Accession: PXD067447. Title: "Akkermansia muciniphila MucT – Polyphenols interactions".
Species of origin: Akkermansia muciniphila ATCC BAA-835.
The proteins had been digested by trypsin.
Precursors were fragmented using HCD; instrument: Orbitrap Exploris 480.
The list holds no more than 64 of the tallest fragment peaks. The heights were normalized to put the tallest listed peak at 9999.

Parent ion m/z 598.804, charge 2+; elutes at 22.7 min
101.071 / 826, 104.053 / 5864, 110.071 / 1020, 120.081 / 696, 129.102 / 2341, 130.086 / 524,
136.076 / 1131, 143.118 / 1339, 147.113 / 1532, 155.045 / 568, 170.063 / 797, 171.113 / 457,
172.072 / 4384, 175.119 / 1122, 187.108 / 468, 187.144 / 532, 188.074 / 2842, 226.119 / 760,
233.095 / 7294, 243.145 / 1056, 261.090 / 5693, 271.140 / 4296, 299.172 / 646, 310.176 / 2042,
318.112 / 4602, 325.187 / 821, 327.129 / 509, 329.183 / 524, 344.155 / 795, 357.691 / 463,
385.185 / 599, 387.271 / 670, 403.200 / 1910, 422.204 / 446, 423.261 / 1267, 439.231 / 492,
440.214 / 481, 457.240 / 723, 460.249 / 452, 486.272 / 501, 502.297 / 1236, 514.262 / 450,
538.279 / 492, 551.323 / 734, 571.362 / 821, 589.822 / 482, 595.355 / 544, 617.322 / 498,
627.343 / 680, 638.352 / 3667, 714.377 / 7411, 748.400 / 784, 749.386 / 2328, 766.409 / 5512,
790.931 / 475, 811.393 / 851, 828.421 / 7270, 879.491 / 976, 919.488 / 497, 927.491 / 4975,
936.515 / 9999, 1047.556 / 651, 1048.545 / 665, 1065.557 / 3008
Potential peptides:
1) MEGIQSQLYK: 99%
Elemental formula: C52H85N13O17S | Theoretical neutral mass: 1195.5907 Da | Matched intensity: 56% | Bonds covered: 9 of 9 | From protein: Non-specific serine/threonine protein kinase (Amuc_1769, B2UMN1) | Residues: 937-946 | Residues whose order the peaks leave open: none
Marked peaks: 101.07 = imm Q, 104.05 = imm M, 129.10 = y1-H2O, 130.09 = y1-NH3, 136.08 = imm Y, 143.12 = int GI-CO, 147.11 = y1, 171.11 = int GI, 233.10 = a2, 261.09 = b2, 299.17 = int GIQ, 310.18 = y2, 318.11 = b3, 329.18 = int IQS, 344.16 = int QSQ, 423.26 = y3, 457.24 = int IQSQ, 460.25 = y8-NH3^2, 551.32 = y4, 638.35 = y5, 748.40 = y6-H2O, 749.39 = y6-NH3, 766.41 = y6, 879.49 = y7, 919.49 = y8-NH3, 936.52 = y8, 1047.56 = y9-H2O, 1065.56 = y9